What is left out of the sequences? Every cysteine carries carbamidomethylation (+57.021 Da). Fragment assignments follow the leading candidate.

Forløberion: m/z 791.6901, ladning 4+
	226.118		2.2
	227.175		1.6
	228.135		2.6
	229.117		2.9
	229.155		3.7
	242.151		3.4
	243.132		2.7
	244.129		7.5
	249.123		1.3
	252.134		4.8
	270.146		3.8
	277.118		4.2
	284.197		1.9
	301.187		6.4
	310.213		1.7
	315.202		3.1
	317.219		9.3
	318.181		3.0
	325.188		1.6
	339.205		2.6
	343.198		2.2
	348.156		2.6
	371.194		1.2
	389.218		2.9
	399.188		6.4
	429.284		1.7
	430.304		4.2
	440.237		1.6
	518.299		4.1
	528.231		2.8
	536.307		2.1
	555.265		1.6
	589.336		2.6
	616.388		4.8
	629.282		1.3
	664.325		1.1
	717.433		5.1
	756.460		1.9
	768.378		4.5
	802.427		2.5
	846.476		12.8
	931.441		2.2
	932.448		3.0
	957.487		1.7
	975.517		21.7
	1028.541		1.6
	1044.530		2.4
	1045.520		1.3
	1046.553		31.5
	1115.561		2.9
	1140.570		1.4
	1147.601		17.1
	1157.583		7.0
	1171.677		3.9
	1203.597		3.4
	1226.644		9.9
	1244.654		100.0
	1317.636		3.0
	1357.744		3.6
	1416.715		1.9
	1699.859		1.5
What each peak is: 226.118 (b3-H2O), 244.129 (b3), 301.187 (y3), 315.202 (a4), 325.188 (b4-H2O), 343.198 (b4), 429.284 (y4), 756.460 (y7), 1171.677 (y11)
Peptide: SVGVFEAFYNSVKPIQIINSTIDVLKPGK - 60%

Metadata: Biological source: Mus musculus. Recorded for this sample: strain: NOD; material: pancreatic islets. Digestion enzyme: trypsin. Mass spectrometer used: timsTOF. Fragments with a clear isotope pattern were recalculated as singly charged ions.